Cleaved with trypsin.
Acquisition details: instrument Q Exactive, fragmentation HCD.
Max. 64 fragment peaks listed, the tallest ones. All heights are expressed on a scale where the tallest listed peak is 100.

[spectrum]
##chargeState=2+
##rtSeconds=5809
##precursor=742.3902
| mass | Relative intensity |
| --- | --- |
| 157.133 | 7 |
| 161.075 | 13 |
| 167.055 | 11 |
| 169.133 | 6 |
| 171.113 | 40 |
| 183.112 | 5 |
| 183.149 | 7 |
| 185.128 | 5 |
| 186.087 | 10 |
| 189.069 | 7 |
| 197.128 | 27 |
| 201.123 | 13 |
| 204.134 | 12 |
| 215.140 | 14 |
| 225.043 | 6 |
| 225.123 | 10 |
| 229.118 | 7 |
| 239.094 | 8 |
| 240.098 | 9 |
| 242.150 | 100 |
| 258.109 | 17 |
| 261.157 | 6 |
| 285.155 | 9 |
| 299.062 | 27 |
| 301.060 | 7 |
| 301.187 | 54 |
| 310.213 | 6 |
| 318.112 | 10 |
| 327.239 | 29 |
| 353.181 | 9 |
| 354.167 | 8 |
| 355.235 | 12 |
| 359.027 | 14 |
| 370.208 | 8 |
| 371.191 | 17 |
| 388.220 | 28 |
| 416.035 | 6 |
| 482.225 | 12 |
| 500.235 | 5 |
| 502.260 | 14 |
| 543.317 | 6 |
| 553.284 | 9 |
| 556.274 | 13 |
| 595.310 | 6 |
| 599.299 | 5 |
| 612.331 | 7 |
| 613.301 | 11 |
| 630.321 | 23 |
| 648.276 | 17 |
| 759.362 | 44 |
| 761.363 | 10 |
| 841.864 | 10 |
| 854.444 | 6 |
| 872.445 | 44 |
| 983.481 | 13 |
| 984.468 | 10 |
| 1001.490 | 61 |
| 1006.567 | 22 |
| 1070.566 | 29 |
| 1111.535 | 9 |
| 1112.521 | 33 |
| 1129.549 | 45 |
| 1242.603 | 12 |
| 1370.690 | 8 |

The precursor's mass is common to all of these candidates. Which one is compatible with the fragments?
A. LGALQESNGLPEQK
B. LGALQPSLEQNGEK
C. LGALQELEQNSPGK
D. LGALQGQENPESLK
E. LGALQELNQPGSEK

It is C, LGALQELEQNSPGK. The b and y ions that match come to 8 for A, 6 for B, 14 for C, 6 for D and 9 for E.

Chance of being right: 99%
Explained peaks: int AL-28 (157.133); b2 (171.113); int AL (185.128); y2 (204.134); int QE-18 (240.098); b3 (242.150); int QE (258.109); y3 (301.187); a4 (327.239); b4 (355.235); y4-18 (370.208); y4-17 (371.191); y4 (388.220); int QELE (500.235); y5 (502.260); y10-18^2+ (556.274); b6-17 (595.310); b6 (612.331); y6 (630.321); y7 (759.362); y8-18 (854.444); y8 (872.445); y9-18 (983.481); y9-17 (984.468); y9 (1001.490); y10-18 (1111.535); y10-17 (1112.521); y10 (1129.549); y13 (1370.690)